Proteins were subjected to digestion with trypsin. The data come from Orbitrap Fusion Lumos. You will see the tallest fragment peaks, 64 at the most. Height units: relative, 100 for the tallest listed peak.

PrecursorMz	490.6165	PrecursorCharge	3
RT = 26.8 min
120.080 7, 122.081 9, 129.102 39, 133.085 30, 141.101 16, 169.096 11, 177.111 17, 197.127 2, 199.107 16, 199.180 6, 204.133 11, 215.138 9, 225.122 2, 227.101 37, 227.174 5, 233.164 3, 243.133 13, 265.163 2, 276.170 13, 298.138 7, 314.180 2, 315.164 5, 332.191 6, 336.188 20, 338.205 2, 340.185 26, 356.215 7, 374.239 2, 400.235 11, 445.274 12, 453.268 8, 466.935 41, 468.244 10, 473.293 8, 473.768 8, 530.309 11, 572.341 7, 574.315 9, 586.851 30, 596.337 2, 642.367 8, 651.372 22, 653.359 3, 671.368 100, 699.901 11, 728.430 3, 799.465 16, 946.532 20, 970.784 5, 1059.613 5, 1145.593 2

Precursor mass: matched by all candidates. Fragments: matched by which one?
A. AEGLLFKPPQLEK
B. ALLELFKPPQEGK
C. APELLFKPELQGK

Option C: APELLFKPELQGK.

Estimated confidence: near certain
Explained peaks: {"204.133": "y2", "332.191": "y3", "445.274": "y4", "574.315": "y5", "336.188": "y6++", "946.532": "y8", "473.768": "y8++", "1059.613": "y9", "530.309": "y9++", "586.851": "y10++", "651.372": "y11++", "699.901": "y12++", "466.935": "y12+++", "169.096": "b2", "298.138": "b3", "671.368": "b6", "799.465": "b7", "400.235": "b7++", "129.102": "y1-H2O", "314.180": "y3-H2O", "315.164": "y3-NH3", "642.367": "y11-H2O++", "653.359": "b6-H2O", "141.101": "a2", "199.107": "int PE-CO", "199.180": "int LL-CO", "215.138": "int EL-CO", "225.122": "int EL-H2O", "227.101": "int PE", "227.174": "int LL", "243.133": "int EL", "276.170": "int FK", "338.205": "int ELL-H2O", "340.185": "int PEL", "356.215": "int ELL", "374.239": "int LLF", "453.268": "int PELL", "468.244": "int PELQ", "728.430": "int PELLFK", "120.080": "F immonium"}